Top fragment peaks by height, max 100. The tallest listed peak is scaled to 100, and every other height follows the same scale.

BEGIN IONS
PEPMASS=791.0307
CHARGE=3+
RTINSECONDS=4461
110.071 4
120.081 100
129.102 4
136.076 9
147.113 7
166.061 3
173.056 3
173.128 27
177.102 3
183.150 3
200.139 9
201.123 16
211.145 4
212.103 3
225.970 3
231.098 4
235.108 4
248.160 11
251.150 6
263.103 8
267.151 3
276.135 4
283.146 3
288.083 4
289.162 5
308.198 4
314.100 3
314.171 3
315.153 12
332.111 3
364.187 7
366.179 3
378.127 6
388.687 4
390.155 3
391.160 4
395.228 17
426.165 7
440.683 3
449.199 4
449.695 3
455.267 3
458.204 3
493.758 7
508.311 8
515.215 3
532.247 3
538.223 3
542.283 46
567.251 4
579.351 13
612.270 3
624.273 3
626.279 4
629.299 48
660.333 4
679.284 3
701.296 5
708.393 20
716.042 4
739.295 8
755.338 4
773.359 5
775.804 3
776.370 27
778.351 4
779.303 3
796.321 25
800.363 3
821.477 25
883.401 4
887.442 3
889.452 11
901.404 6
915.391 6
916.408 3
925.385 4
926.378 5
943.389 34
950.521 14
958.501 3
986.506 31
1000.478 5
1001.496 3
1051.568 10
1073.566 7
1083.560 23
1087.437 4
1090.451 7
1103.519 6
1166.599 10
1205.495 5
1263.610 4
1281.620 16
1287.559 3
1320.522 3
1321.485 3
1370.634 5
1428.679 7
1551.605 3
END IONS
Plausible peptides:
1) IHDSNGDGFFDDTELEALFTK, probability 99%
PTMs: none
Theoretical neutral mass: 2370.0652 Da
Mass error: +2.1 ppm
Intensity explained: 48%
Backbone bonds with an ion: 18 of 20
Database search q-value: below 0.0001
Precursor neutral mass: 2370.070 Da
Stretches of unproven order: I1-H2, S4-N5
Ion assignments: immonium H at 110.071; immonium F at 120.081; y1-H2O at 129.102; y1 at 147.113; int(GD) at 173.056; int(TE) at 231.098; int(FD-CO) at 235.108; y2 at 248.160; b2 at 251.150; int(FD) at 263.103; int(DDT-H2O) at 314.100; int(LEA) at 314.171; int(DDT) at 332.111; b3 at 366.179; int(FDD) at 378.127; b8-NH3++ at 390.155; y3 at 395.228; y4 at 508.311; b5 at 567.251; y5 at 579.351; b6 at 624.273; y6 at 708.393; b7 at 739.295; b14++ at 775.804; b8-NH3 at 779.303; b8 at 796.321; y7 at 821.477; a9 at 915.391; b9-H2O at 925.385; b9 at 943.389; y8 at 950.521; y9 at 1051.568; b10 at 1090.451; y10 at 1166.599; b11 at 1205.495; y11-H2O at 1263.610; y11 at 1281.620; b12 at 1320.522; y12 at 1428.679

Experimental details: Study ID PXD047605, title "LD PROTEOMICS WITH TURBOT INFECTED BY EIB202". This sample is of Scophthalmus maximus origin. Experimental condition: material: liver lipid droplets; time: 48 hours post-injection; treatment: PBS injection (control). Proteins were cut into peptides with trypsin. Acquired on Q Exactive HF with HCD.